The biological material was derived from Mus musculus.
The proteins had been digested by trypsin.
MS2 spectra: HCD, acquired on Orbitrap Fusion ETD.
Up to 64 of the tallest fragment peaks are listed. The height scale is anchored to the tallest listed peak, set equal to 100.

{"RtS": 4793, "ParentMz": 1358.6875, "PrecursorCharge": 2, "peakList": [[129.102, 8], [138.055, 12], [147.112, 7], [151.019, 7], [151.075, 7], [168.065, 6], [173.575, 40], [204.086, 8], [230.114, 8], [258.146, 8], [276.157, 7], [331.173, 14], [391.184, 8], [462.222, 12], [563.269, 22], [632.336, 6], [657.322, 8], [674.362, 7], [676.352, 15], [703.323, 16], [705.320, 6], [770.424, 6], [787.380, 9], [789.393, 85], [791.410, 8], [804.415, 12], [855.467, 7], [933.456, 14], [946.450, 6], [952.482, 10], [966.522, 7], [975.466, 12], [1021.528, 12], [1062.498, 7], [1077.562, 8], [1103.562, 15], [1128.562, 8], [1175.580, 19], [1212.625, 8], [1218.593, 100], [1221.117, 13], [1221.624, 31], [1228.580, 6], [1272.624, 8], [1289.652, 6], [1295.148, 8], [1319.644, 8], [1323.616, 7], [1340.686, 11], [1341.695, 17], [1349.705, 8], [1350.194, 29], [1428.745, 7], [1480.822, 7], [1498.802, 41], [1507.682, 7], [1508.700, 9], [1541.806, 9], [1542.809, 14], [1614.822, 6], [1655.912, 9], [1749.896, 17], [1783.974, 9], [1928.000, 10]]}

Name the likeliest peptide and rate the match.
SSRPVFDWKDPLILEEQLTADEK
Posterior probability: 0.99

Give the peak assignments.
{"147.112": "y1 +K", "276.157": "y2 +E", "391.184": "y3 +D", "462.222": "y4 +A", "563.269": "y5 +T", "676.352": "y6 +L", "804.415": "y7 +Q", "933.456": "y8 +E", "1062.498": "y9 +E", "1175.580": "y10 +L", "1498.802": "y13 +PLI", "1928.000": "y16 +WKD", "331.173": "b3 +SSR", "674.362": "b6 +PVF", "789.393": "b7 +D", "975.466": "b8 +W", "1103.562": "b9 +K", "1218.593": "b10 +D", "1428.745": "b12 +PL", "1541.806": "b13 +I", "1077.562": "b18^2+", "1221.117": "b21^2+ +TAD", "129.102": "y1-H2O", "258.146": "y2-H2O", "787.380": "y7-NH3", "1212.625": "b21-NH3^2+", "1349.705": "precursor-H2O^2+", "1350.194": "precursor-NH3^2+", "1221.624": "b21^2+ isotope", "1542.809": "b13 isotope"}

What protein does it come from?
Glutaryl-CoA dehydrogenase, mitochondrial (Gcdh, Q60759), residues 43 to 65.

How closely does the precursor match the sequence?
Theoretical m/z 1358.6951; mass error -5.6 ppm.